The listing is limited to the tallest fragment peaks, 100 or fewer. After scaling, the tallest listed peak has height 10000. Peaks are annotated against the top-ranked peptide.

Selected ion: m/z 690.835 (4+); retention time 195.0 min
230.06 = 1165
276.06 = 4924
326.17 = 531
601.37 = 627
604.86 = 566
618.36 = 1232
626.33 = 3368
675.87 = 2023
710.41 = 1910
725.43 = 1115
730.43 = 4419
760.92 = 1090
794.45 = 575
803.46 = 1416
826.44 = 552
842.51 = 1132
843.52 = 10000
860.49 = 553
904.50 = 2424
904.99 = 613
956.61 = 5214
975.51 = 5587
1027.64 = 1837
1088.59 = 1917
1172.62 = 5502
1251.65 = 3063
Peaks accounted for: {"y5": 618.36, "y7 +EI": 860.49, "y8 +D": 975.51, "y9 +I": 1088.59, "y10 +Y": 1251.65, "y10++": 626.33, "y11++ +V": 675.87, "y13++ +GI": 760.92, "y14++ +M": 826.44, "b2 +C(cam)D": 276.06}
Candidate: C(cam)DYDVEKAQMGIVYIDEIDKISR - 0.90
Molecular formula: C119H190N30O41S2; Theoretical neutral mass: 2759.3146 Da; Protein match: ATP-dependent Clp protease ATP-binding subunit ClpX (clpX, Q88KI9); Position in protein: 186-208; Species: Pseudomonas putida

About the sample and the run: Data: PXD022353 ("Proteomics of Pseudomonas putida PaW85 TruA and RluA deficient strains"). The sample under study is from Pseudomonas putida KT2440. Sample details: strain: PaW85 (KT2440 isogenic); material: whole cells; genotype: wild type; medium: M9 glucose + casamino acids; time: mid-log phase. Digestion protease: trypsin. Mass spectrometer: LTQ Orbitrap XL.